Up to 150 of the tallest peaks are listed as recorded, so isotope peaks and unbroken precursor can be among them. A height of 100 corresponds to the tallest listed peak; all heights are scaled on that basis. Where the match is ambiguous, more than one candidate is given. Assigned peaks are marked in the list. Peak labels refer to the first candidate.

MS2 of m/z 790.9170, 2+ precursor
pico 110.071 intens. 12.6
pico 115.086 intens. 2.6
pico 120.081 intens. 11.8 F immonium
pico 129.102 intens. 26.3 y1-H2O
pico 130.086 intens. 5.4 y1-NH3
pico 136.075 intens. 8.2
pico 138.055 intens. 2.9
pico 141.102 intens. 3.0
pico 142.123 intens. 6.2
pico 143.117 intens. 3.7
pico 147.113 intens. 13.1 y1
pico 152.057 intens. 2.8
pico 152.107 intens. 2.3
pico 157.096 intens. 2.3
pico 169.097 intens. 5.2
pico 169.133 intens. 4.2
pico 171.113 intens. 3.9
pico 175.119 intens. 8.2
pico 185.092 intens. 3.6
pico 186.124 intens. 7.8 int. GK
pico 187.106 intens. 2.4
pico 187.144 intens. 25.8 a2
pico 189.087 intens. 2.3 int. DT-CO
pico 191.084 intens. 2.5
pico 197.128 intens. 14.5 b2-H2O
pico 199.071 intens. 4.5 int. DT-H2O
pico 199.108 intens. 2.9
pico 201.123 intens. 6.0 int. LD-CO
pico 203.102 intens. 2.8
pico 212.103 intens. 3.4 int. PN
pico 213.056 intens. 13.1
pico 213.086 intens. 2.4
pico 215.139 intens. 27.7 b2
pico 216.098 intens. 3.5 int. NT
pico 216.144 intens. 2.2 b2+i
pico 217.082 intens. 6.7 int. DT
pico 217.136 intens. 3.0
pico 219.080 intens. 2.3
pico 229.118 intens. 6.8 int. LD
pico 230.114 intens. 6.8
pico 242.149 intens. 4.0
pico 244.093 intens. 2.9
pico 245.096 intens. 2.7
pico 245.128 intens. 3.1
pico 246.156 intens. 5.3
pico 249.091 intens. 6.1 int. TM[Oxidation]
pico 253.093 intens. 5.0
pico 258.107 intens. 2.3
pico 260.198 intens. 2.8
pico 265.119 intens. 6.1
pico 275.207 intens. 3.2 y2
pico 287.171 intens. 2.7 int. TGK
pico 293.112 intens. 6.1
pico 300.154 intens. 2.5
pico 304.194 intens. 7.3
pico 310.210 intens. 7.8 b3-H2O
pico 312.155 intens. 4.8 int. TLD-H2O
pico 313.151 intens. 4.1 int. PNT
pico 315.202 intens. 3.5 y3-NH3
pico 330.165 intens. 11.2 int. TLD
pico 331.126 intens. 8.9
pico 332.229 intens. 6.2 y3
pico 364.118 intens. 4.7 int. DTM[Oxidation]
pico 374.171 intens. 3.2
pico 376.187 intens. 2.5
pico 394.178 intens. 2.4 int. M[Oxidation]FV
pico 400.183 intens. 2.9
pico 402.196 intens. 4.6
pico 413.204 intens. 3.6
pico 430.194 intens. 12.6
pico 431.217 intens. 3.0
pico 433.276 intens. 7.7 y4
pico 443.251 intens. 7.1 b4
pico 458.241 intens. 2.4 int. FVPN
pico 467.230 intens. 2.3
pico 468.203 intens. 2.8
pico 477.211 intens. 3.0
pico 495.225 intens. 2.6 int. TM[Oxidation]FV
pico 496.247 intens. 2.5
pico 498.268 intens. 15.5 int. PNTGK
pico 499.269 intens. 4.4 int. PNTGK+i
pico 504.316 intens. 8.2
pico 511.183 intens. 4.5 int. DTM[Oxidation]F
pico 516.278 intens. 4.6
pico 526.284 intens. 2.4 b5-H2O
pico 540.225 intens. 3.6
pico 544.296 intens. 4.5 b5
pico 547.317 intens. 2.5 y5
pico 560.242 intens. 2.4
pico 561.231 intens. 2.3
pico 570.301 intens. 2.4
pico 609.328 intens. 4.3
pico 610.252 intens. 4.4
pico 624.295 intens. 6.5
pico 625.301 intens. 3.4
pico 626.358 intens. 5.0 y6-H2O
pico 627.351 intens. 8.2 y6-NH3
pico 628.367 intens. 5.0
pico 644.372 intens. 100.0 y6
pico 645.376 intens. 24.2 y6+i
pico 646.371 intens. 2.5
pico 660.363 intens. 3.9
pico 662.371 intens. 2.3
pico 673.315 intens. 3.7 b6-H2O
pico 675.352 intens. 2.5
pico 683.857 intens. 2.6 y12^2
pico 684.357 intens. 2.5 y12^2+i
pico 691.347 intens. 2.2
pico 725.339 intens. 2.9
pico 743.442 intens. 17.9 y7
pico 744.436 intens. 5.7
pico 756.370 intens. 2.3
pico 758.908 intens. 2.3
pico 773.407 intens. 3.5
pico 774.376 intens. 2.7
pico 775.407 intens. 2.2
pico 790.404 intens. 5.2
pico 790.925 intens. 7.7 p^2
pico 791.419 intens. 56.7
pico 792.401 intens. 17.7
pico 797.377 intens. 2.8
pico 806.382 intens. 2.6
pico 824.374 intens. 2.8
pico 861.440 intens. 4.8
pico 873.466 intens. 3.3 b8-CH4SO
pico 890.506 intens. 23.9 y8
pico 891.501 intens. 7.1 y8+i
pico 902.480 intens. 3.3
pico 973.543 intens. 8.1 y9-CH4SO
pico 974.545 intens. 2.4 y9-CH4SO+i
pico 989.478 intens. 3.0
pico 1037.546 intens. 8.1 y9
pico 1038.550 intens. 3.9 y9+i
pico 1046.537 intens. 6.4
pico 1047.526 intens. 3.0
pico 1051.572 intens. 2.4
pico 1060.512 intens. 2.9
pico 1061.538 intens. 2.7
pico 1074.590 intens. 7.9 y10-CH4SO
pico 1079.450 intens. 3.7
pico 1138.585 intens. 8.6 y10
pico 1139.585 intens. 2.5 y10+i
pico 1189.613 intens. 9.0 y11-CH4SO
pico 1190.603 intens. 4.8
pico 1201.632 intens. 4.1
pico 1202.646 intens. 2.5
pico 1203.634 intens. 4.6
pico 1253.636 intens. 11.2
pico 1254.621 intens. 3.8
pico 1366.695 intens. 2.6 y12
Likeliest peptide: LTLDTM[Oxidation]FVPNTGKK
Confidence: 90%
Alternative assignments: none
Modified residues: oxidation on M6 | Formula: C70H117N17O22S | Monoisotopic mass: 1579.8280 Da | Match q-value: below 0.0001 | Species: Callithrix jacchus | Stretches of unproven order: L1-T2, L3-D4

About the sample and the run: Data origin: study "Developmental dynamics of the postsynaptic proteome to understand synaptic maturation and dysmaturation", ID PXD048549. Species listed for the study: Callithrix jacchus and Mus musculus. Postsynaptic density purified by differential and sucrose gradient centrifugation; reduction, carboxymethylation, desalting, trypsin digestion; nano-LC C18 250 min gradient on Q Exactive HF-X, positive mode, top-10 data-dependent acquisition, label-free quantification. Recorded for this sample: health: normal; time: adult; extract: postsynaptic density fraction. Digestion protease: trypsin. Instrument: Q Exactive HF-X, HCD.